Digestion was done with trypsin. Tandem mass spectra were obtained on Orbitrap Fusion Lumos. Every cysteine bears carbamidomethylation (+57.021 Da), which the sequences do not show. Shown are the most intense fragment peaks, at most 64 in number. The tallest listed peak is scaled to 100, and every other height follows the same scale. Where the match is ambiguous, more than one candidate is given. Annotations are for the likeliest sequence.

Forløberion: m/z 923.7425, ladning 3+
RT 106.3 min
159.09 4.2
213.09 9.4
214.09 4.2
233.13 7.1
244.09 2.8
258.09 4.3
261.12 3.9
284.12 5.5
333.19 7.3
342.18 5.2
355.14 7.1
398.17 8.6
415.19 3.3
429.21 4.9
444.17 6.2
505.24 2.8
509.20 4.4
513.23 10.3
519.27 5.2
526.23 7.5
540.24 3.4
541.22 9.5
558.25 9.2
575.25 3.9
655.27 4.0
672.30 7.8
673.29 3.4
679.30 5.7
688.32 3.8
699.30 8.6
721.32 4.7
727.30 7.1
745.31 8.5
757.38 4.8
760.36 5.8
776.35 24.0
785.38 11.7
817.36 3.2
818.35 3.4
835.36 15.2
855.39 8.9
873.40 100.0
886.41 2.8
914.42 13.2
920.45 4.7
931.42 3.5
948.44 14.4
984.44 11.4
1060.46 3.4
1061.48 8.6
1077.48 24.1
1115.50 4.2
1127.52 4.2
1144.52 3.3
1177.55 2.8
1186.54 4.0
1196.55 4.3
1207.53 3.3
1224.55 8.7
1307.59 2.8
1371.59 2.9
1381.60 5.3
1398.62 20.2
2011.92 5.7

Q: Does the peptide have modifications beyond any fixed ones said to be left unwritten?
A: Yes. Modification entry: oxidation on M11.

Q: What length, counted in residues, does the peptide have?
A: It contains 22 residues.

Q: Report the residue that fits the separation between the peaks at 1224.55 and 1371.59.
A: For a gap of 147.04, the match is methionine (M) with oxidation, with residue mass 147.04.

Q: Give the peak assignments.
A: 333.19 is y2 +WK, 519.27 is y3 +W, 679.30 is y4 +C, 776.35 is y5 +P, 873.40 is y6 +P, 1115.50 is y8 +NQ, 558.25 is y8^2+, 1186.54 is y9 +A, 1398.62 is y11 +PD, 261.12 is b2 +YP, 505.24 is b4 +PF, 721.32 is b6 +SE, 835.36 is b7 +N, 948.44 is b8 +I, 1077.48 is b9 +E, 1224.55 is b10 +F, 1371.59 is b11 +M(+15.99), 984.44 is y7-NH3, 1381.60 is y11-NH3, 931.42 is b8-NH3, 1060.46 is b9-NH3, 1207.53 is b10-NH3, 1307.59 is b11-CH4SO, 233.13 is a2, 920.45 is a8, 1196.55 is a10, 213.09 is int. PD, 244.09 is int. EN, 258.09 is int. PC, 284.12 is int. PDA, 342.18 is int. PPF, 355.14 is int. PPC, 398.17 is int. PDAN, 429.21 is int. PPFS, 444.17 is int. PCW, 526.23 is int. PDANQ, 541.22 is int. PPCW, 575.25 is int. PFSEN, 672.30 is int. PPFSEN, 688.32 is int. PFSENI, 727.30 is int. PPCWW, 159.09 is immonium W

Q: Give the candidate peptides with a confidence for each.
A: YPPFSENIEFM(+15.99)PDANQPPCWWK
Conf.: very strong, 99%

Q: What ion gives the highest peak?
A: The peak at m/z 873.40 comes from y6, that is, the last 6 residues (PPCWWK), charge 1+.

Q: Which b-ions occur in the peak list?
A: b2, b4, b6, b7, b8, b9, b10 and b11.